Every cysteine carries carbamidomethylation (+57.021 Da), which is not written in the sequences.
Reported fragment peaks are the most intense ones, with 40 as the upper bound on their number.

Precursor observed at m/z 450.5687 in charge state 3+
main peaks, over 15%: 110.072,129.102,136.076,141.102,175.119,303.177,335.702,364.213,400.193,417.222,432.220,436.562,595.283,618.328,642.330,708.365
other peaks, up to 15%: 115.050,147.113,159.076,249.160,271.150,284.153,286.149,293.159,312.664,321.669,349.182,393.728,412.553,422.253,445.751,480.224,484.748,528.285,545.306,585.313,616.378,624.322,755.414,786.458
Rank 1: RNEK[GG]IYEQR (secure)
Modifications: a diglycine remnant of ubiquitin on K4
Explained intensity: 47%
Backbone bonds with an ion: 7 of 8
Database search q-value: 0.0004
From protein: Linker for activation of T-cells family member 2 (Lat2, Q9JHL0)
Protein positions: 36-44
Species: Mus musculus
Neutral mass: 1348.684 Da
Order not fixed by the main ion series: R1-N2
Assignments: y_4 (595.283), y_3 (432.220), y_2 (303.177), immonium Y (136.076), y_5 (708.365), y_1 (175.119), b_4 (642.330), b_3 (400.193), b_4^2 (321.669), b_4-H2O^2 (312.664), b_4-H2O (624.322), b_2 (271.150), b_5 (755.414), y_2-NH3 (286.149)

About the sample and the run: Biological source: Mus musculus. Recorded for this sample: material: macrophages; treatment: vehicle (PBS); extract: K-ε-GG ubiquitin remnant peptide enrichment. The digest was prepared with trypsin. Instrument: Q Exactive, HCD.